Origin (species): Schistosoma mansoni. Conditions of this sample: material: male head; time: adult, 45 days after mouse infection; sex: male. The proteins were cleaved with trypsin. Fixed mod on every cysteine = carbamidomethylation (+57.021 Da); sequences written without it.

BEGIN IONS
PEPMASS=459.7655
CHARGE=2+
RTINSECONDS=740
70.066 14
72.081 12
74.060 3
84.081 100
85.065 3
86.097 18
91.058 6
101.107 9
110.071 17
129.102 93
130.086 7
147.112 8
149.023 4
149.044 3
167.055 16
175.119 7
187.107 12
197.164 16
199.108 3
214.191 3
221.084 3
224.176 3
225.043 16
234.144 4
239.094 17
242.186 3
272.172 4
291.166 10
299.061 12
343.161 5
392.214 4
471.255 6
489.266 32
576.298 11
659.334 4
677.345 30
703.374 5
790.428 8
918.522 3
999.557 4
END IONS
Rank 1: KITSPTGSK, secure
Chemical formula: C39H71N11O14 | Monoisotopic mass: 917.5182 Da | Intensity explained: 70% | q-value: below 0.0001 | Protein: Prohibitin (G4VS58) | Taxon: Schistosoma mansoni
Peak identities:
P immonium: 70.066
T immonium: 74.060
K-NH3 immonium: 84.081
L/I immonium: 86.097
a1: 101.107
y1-H2O: 129.102
y1-NH3: 130.086
y1: 147.112
a2: 214.191
b2-H2O: 224.176
y2: 234.144
b2: 242.186
y3: 291.166
int(SPTG): 343.161
y4: 392.214
y5-H2O: 471.255
y5: 489.266
y6: 576.298
y7-H2O: 659.334
y7: 677.345
y8: 790.428
parent: 918.522